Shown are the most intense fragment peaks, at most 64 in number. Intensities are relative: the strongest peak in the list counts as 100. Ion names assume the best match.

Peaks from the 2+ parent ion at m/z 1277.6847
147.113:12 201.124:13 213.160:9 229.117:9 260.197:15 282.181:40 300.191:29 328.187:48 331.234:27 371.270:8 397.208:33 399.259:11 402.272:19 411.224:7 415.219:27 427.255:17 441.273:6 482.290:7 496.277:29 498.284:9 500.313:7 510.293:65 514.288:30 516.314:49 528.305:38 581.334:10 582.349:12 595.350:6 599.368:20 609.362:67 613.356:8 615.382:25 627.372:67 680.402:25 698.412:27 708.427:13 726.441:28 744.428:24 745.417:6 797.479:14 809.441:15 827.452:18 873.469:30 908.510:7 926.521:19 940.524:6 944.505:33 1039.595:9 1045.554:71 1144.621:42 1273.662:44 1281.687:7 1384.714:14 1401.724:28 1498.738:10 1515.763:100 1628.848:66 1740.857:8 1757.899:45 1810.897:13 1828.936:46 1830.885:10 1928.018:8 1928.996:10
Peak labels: 1515.76 b14; 1628.85 b15; 528.31 y4; 926.52 y8; 260.20 y2; 147.11 y1; 1498.74 b14-17; 1039.60 y9; 908.51 y8-18
Hits:
  AAETM[+15.9949]KITAPDLKELGIIDHMIK (0.60)
Observed mass: 2553.355 Da

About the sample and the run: Sample organism: Bacillus subtilis subsp. subtilis str. 168. Conditions of this sample: strain: 168. Enzymatic digestion was performed using trypsin. The data come from Q Exactive.